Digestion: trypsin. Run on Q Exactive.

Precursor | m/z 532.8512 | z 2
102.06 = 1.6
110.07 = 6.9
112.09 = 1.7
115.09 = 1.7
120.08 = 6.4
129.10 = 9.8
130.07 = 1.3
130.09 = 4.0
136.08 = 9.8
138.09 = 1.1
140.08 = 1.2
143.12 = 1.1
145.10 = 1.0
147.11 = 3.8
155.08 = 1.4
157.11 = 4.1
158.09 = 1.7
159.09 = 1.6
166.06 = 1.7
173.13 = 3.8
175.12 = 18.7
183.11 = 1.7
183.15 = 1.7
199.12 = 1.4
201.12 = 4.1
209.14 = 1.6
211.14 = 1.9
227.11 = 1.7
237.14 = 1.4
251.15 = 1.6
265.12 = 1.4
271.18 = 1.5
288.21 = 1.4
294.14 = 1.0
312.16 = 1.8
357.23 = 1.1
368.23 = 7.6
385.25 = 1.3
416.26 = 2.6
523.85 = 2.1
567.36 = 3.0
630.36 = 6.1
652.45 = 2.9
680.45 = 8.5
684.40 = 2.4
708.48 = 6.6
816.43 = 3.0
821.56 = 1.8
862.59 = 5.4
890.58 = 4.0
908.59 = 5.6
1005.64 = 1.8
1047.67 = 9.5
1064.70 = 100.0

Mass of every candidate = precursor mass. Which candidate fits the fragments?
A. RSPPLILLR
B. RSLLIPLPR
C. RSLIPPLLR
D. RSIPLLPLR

D
Ion matches (b and y): 5 for A, 8 for B, 8 for C and 10 for D.

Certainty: confident, 99%
Matched peaks: y1 at 175.12, y2 at 288.21, y3 at 385.25, y6 at 708.48, y7 at 821.56, y8 at 908.59, b3 at 357.23, b5 at 567.36, b6 at 680.45, b8 at 890.58, y1-H2O at 157.11, y1-NH3 at 158.09, y2-NH3 at 271.18, y3-NH3 at 368.23, b2-NH3 at 227.11, a6 at 652.45, a8 at 862.59, parent-H2O(2+) at 523.85, parent at 1064.70, R-NH3 immonium at 112.09